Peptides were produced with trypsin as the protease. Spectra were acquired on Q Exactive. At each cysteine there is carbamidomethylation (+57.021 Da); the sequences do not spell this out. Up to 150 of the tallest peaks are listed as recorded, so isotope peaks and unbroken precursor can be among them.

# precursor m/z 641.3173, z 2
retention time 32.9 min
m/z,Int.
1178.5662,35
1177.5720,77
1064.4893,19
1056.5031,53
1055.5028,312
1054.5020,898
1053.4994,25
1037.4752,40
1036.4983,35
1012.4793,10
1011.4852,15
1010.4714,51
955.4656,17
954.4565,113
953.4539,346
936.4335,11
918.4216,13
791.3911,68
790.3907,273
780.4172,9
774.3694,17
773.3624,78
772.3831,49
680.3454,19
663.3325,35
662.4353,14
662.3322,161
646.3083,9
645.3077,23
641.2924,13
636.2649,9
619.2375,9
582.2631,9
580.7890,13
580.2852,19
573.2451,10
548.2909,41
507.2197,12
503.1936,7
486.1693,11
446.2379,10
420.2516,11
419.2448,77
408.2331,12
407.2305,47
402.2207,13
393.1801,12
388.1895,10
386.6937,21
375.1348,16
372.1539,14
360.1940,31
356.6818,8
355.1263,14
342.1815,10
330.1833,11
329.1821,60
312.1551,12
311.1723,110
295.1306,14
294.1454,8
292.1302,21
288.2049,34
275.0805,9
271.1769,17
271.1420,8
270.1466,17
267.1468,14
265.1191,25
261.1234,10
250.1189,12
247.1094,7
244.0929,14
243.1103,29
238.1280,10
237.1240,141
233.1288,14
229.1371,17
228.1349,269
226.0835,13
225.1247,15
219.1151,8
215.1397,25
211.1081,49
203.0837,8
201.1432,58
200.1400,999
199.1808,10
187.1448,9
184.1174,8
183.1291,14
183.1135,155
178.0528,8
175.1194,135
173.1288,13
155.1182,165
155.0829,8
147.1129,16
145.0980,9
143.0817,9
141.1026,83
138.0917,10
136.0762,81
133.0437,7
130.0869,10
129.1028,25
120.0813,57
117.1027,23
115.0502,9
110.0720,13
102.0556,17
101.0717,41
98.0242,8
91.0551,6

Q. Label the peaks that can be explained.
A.
- 101.07: immonium Q
- 102.06: immonium E
- 136.08: immonium Y
- 175.12: y1
- 187.14: int. IT-CO
- 200.14: a2
- 201.14: a2+i
- 211.11: b2-NH3
- 215.14: int. IT
- 226.08: int. NE-H2O
- 228.13: b2
- 229.14: b2+i
- 237.12: int. TY-CO
- 238.13: int. TY-CO+i
- 243.11: int. QN
- 244.09: int. NE
- 247.11: int. TY-H2O
- 265.12: int. TY
- 271.18: y2-NH3
- 288.20: y2
- 292.13: int. YQ
- 311.17: b3-H2O
- 312.16: b3-NH3
- 329.18: b3
- 330.18: b3+i
- 372.15: int. QNE
- 375.13: int. NEM
- 386.69: y6-H2O²⁺
- 393.18: int. TYQ
- 402.22: y3-NH3
- 419.24: y3
- 420.25: y3+i
- 503.19: int. QNEM
- 507.22: int. TYQN
- 548.29: y4
- 645.31: y5-NH3
- 646.31: y5-NH3+i
- 662.33: y5
- 663.33: y5+i
- 772.38: y6-H2O
- 773.36: y6-NH3
- 774.37: y6-NH3+i
- 790.39: y6
- 791.39: y6+i
- 936.43: y7-NH3
- 953.45: y7
- 954.46: y7+i
- 955.47: y7+2i
- 1036.50: y8-H2O
- 1037.48: y8-NH3
- 1054.50: y8
- 1055.50: y8+i
- 1056.50: y8+2i

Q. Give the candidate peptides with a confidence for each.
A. {"NITYQNEMIR": 0.99}